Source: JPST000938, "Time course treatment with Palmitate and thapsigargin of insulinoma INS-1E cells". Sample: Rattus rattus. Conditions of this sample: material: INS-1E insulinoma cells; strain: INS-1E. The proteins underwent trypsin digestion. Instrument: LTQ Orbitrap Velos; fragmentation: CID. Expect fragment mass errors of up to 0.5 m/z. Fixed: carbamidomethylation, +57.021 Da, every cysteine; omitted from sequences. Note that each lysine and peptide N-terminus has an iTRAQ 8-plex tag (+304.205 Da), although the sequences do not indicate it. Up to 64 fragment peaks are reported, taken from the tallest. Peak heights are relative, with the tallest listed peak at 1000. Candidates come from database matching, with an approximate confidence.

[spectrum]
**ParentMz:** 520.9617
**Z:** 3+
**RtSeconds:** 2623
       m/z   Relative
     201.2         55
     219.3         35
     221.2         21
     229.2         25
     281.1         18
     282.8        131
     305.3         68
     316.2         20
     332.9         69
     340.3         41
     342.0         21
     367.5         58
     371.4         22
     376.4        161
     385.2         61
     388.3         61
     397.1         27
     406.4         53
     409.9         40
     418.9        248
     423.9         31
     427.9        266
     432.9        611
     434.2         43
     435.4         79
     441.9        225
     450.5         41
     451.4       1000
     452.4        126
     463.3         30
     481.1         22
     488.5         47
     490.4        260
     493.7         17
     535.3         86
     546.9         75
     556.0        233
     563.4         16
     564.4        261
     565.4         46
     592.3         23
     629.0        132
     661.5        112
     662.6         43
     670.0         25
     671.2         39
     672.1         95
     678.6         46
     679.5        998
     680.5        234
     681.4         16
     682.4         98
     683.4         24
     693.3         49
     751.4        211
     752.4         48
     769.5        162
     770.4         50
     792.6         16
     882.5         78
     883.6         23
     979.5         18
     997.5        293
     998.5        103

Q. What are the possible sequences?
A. TEM[Oxidation]SIDLK
Conf.: almost certain, 99%
Other possibilities: -

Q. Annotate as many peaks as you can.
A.
m/z 451.4: y(1)
m/z 564.4: y(2)
m/z 282.8: y(2)++
m/z 679.5: y(3)
m/z 340.3: y(3)++
m/z 792.6: y(4)
m/z 406.4: b(1)
m/z 535.3: b(2)
m/z 682.4: b(3)
m/z 769.5: b(4)
m/z 385.2: b(4)++
m/z 882.5: b(5)
m/z 441.9: b(5)++
m/z 997.5: b(6)
m/z 556.0: b(7)++
m/z 661.5: y(3)-H2O
m/z 751.4: b(4)-H2O
m/z 376.4: b(4)-H2O++
m/z 432.9: b(5)-H2O++
m/z 490.4: b(6)-H2O++
m/z 546.9: b(7)-H2O++
m/z 452.4: y(1) isotope
m/z 565.4: y(2) isotope
m/z 662.6: y(3)-H2O isotope
m/z 680.5: y(3) isotope
m/z 683.4: b(3) isotope
m/z 752.4: b(4)-H2O isotope
m/z 770.4: b(4) isotope
m/z 883.6: b(5) isotope
m/z 998.5: b(6) isotope

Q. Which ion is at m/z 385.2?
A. The peak at m/z 385.2 comes from b(4)++, that is, the first 4 residues (TEMS), charge 2+.

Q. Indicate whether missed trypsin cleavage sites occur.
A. None present.